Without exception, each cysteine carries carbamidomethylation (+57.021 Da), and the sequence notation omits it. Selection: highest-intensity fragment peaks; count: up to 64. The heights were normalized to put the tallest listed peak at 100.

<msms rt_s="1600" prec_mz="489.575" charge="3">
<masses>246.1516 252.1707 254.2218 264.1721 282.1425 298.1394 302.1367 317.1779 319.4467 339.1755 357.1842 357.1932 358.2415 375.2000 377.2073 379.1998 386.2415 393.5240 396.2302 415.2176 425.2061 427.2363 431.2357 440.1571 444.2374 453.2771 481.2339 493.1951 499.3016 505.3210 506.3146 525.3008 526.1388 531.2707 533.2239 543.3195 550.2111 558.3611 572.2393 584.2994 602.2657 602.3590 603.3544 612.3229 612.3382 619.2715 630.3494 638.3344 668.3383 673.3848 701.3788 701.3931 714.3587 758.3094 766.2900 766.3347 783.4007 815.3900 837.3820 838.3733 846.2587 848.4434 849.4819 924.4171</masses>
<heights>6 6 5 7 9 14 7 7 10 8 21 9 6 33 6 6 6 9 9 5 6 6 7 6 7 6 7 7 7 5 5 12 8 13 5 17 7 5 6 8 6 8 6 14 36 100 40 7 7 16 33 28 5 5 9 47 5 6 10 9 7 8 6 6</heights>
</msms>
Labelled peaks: 619.2715 is y5, 766.3347 is y6, 630.3494 is b6, 612.3382 is b6-H2O, 375.2000 is y3, 701.3788 is b7, 357.1842 is y3-H2O, 543.3195 is b5, 525.3008 is b5-H2O, 837.3820 is y7, 848.4434 is b8, 444.2374 is b4, 924.4171 is y8, 246.1516 is y2, 415.2176 is internal VDTV
Proposed sequence: KVDTVSAFEDEAR (0.99)
PTMs: none | Elemental formula: C62H99N17O24 | Share of listed intensity explained: 50% | Backbone bonds with an ion: 7 of 12 | From protein: Gluconate kinase (CCNA_00968, A0A0H3C6T3) | Residues: 480-492 | Species: Caulobacter vibrioides | Residues the ladder does not order: K1-T4, E9-D10, A12-R13

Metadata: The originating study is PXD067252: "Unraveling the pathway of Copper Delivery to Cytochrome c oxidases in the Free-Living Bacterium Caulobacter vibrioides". Species: Caulobacter vibrioides NA1000. Sample details: strain: NA1000; material: whole cells. The protein sample was treated with trypsin for digestion. Instrument | timsTOF Pro.